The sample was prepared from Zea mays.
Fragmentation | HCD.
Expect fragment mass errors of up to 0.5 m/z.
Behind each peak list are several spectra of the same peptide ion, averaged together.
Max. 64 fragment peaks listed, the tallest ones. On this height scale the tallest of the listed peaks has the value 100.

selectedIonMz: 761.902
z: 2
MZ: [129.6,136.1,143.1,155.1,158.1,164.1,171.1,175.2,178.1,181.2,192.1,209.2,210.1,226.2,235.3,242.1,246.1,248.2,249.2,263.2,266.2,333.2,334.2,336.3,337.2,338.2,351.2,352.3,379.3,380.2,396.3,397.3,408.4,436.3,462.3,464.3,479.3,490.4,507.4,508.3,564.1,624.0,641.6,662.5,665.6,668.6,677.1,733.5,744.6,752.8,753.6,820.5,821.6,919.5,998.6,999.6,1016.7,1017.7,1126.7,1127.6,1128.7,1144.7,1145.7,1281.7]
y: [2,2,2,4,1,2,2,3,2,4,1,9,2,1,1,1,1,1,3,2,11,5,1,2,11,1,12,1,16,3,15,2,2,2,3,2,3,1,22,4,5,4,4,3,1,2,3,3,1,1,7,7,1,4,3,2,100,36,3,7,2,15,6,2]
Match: AVAHQPVSASIEASR
Match probability: 99%
Modifications: none | Bond coverage: 11 of 14 | Residues whose order the peaks leave open: A1-V2, S10-I11, A13-S14
Fragment matches:
1016.7  y10
1017.7  y10 iso1
507.4  b5
379.3  b4
1144.7  y11
351.2  a4
1127.6  y11-17
820.5  y8
1145.7  y11 iso1
333.2  y3
641.6  y12^2+
508.3  b5 iso1
919.5  y9
677.1  y13^2+
998.6  y10-18
1126.7  y11-18
462.3  y4
662.5  y6
380.2  b4 iso1
733.5  y7
175.2  y1
479.3  a5
171.1  b2
1128.7  y11-17 iso1
143.1  a2
821.6  y8 iso1
490.4  b5-17